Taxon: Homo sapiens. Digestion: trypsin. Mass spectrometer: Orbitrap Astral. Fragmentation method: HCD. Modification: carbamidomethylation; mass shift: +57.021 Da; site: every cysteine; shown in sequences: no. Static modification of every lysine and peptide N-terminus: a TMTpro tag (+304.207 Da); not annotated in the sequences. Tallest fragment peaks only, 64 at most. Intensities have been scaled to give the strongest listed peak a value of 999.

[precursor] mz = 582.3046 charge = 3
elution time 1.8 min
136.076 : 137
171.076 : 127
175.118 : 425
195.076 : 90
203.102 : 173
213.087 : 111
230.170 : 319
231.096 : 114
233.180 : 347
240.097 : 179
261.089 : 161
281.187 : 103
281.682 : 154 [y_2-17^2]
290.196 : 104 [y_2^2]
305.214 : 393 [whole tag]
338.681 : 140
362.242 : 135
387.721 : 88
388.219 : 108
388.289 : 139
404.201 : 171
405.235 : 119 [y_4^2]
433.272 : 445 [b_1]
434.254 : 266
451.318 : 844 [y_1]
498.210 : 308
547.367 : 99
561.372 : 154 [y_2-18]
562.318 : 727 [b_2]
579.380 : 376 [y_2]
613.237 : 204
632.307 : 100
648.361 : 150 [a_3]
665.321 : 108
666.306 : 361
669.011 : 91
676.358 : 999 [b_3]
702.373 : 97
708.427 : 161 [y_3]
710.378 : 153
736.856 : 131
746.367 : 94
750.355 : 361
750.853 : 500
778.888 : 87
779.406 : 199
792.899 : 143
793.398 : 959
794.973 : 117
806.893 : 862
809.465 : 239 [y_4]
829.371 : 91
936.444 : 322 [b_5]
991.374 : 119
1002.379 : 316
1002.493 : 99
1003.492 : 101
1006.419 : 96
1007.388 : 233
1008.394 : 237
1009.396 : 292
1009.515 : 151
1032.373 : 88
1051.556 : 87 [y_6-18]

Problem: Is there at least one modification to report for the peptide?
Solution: None to report.

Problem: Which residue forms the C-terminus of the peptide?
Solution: K (lysine).

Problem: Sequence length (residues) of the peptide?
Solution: It has 9 residues.

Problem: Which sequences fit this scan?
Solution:
  QENMETEQK (prob. 99%)

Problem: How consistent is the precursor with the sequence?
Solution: Compared with the calculated m/z (582.3059), the error amounts to -2.2 ppm.

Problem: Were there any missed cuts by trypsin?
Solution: The peptide contains none.